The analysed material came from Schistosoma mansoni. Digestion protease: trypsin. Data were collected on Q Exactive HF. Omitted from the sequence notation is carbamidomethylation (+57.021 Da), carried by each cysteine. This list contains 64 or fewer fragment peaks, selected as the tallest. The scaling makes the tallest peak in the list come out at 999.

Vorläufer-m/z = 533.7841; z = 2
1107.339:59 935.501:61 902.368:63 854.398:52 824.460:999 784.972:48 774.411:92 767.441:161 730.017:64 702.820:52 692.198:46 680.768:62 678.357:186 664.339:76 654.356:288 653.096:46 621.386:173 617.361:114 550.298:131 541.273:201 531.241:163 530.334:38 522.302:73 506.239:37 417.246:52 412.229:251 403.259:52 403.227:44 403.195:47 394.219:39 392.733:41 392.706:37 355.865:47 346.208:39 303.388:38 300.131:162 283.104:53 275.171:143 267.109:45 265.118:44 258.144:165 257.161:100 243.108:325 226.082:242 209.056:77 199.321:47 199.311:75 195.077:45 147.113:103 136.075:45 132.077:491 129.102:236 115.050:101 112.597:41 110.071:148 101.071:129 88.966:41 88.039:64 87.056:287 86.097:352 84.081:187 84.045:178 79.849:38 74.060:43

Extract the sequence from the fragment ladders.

The precursor is at m/z 533.7841, its charge is 2+, and its neutral mass is 1065.554 Da.

The y-ion series, read from the C-terminus, with a start of 19.018 (water plus a proton):
y1 147.113: +128.095 = K
y2 275.171: +128.058 = Q
y3 412.229: +137.058 = H
y4 541.273: +129.044 = E
y5 654.356: +113.083 = L/I
y6 767.441: +113.085 = L/I
y7 824.460: +57.019 = G
End of the y ladder to MH+: 242.10 = possibly N + Q

b ladder from the N-terminus, baseline proton = 1.007:
b2 243.108: +242.101 = possibly N + Q
b3 300.131: +57.023 = G

These steps get as far as {242.101}GLLEHQK, leaving the gaps open. Read L as L or I.

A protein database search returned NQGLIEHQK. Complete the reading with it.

The gap of 242.101 is NQ, calculated 242.102.
Calculated mass 1065.557 Da; observed 1065.554 Da.

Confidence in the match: very high
Fragment ions: {"y1": 147.113, "y2": 275.171, "y3": 412.229, "y4": 541.273, "y5": 654.356, "y6": 767.441, "y7": 824.460, "b2": 243.108, "b3": 300.131, "y1-H2O": 129.102, "y2-H2O": 257.161, "y2-NH3": 258.144, "y3-H2O": 394.219, "y8-NH3": 935.501, "b2-NH3": 226.082, "b3-NH3": 283.104, "a1": 87.056, "int EH": 267.109, "imm E-H2O": 84.045, "imm K-NH3": 84.081, "imm L/I": 86.097, "imm Q": 101.071, "imm H": 110.071}